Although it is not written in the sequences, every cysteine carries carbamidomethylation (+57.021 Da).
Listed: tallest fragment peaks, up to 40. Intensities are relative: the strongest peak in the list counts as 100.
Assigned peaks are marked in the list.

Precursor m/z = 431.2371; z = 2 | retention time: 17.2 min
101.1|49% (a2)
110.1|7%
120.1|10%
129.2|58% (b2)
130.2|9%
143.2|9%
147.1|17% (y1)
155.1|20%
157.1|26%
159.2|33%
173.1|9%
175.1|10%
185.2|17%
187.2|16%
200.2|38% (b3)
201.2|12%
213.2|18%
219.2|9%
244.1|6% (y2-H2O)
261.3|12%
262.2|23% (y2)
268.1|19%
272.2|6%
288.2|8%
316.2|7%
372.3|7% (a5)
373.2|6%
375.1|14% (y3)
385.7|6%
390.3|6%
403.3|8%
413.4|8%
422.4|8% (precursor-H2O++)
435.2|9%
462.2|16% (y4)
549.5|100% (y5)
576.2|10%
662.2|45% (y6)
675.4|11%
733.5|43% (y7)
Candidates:
1. GAALSSLDK (confidence 0.99)
Modified residues: none | Mass error: -0.8 ppm | Intensity explained: 57% | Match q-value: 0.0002 | Species: Homo sapiens | Observed mass: 860.460 Da

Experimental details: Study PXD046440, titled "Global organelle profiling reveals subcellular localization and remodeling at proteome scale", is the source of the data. Organisms in this study: Homo sapiens and Human coronavirus OC43. Enzymatic digestion was performed using trypsin. Setup: Orbitrap Fusion Lumos, HCD. Fragment m/z values are accurate only to about 0.5.